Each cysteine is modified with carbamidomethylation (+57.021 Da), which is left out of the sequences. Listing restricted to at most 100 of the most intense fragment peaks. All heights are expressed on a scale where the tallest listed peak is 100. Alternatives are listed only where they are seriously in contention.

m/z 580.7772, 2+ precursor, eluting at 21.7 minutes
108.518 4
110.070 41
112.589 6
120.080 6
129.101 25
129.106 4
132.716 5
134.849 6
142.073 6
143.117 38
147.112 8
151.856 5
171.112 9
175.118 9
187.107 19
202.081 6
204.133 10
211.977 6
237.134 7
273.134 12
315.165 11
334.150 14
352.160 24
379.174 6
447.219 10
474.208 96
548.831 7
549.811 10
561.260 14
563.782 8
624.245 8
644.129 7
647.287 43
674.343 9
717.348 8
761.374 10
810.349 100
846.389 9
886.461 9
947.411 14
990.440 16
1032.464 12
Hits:
1. GIDNSINNEGK - almost certain, 99%
Molecular formula: C46H77N15O20
Source protein: Uncharacterized protein (Fjoh_0601, A5FMD1)
Species: Flavobacterium johnsoniae
Precursor neutral mass: 1159.540 Da
Residues the ladder does not order: G1-I2, D3-N4, N8-E9
Matched peaks:
  129.10 y1-H2O
  143.12 a2
  147.11 y1
  171.11 b2
  187.11 y2-NH3
  204.13 y2
  315.17 y3-H2O
  447.22 y4
  561.26 y5
  674.34 y6
  761.37 y7
  990.44 y9

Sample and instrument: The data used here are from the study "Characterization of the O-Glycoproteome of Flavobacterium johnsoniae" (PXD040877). The sample under study is from Flavobacterium johnsoniae UW101. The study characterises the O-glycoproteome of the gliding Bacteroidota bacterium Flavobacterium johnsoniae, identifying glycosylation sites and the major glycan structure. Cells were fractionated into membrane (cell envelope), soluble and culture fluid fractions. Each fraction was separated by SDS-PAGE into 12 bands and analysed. Experimental condition: strain: UW101; material: soluble fraction; extract: SDS-PAGE gel bands, trypsin digest. Peptides were generated by digestion with trypsin. Source instrument: Orbitrap Fusion Lumos.